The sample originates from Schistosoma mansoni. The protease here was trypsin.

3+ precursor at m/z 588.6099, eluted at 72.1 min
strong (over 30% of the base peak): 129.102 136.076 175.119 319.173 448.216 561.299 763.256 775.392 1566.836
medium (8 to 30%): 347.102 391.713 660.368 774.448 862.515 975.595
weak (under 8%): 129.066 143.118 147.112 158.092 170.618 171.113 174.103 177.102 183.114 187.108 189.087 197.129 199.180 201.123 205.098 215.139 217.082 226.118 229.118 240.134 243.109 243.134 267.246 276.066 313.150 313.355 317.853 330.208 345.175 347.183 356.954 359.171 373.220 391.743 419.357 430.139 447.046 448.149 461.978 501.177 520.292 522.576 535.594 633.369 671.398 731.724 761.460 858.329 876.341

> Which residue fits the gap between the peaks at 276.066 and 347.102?
A gap of 71.036 fits alanine (A), residue mass 71.037.

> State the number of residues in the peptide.
Peptide length = 16 residues.

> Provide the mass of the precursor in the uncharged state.
M = (m/z − 1.00728) × 3 = 1762.808 Da.

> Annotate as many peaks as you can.
y1-NH3+ at 158.092; y1+ at 175.119; int DL-CO at 201.123; int IE-CO at 215.139; int DL at 229.118; int IE at 243.134; b2+ at 276.066; y3+ at 319.173; b3+ at 347.102; b4-H2O+ at 430.139; b4+ at 448.149; y4+ at 448.216; b5-H2O+ at 501.177; y5+ at 561.299; y6+ at 660.368; b7+ at 763.256; y7+ at 775.392; b8-H2O+ at 858.329; b8+ at 876.341

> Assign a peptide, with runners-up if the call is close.
C[Carbamidomethyl]DATAEDLIDVIEGSR
Assignment confidence: very strong
Probable second peptide in the scan: AGFGLANEGFKTAIITKLFPTR (4+, m/z 588.83): b2+ at 129.066; y3+ at 373.220; y4+ at 520.292; y5+ at 633.369; y7+ at 862.515; y8+ at 975.595